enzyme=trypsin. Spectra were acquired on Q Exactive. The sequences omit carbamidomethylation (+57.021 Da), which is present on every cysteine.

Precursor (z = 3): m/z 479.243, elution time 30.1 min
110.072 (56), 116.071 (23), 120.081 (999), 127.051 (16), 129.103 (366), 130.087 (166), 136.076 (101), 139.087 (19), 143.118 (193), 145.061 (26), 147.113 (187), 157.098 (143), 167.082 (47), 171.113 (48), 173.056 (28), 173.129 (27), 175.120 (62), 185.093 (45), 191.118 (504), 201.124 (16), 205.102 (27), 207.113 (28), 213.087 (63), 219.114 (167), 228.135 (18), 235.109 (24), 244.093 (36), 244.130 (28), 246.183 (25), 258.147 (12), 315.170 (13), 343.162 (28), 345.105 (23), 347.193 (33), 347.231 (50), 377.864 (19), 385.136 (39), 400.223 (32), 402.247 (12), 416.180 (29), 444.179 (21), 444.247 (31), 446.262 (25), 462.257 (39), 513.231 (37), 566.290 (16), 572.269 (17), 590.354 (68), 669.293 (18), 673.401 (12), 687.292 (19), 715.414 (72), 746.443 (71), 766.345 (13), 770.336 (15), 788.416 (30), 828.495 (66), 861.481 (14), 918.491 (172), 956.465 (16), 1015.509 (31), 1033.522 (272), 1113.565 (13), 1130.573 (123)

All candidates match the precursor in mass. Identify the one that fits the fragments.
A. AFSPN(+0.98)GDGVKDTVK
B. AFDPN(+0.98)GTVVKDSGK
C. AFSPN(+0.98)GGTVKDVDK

A
How many b and y ions does each candidate match? 10 for A, 2 for B and 6 for C.

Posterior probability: 0.99
Assignments: 120.08 F immonium | 191.12 a2 | 129.10 y1-H2O | 1033.52 y10 | 147.11 y1 | 918.49 y9 | 219.11 b2 | 130.09 y1-NH3 | 157.10 internal GV | 1130.57 y11 | 746.44 y7 | 590.35 y5 | 213.09 internal PN(+0.98) | 347.23 y3 | 167.08 internal SP-H2O | 185.09 internal SP | 385.14 internal PN(+0.98)GD | 462.26 y4 | 400.22 internal DGVK | 1015.51 y10-H2O | 444.25 y4-H2O | 207.11 internal FS-CO | 173.06 internal N(+0.98)G | 244.13 internal KD | 173.13 internal TV-CO | 145.06 internal N(+0.98)G-CO | 246.18 y2 | 235.11 internal FS | 345.11 internal N(+0.98)GDG | 201.12 internal TV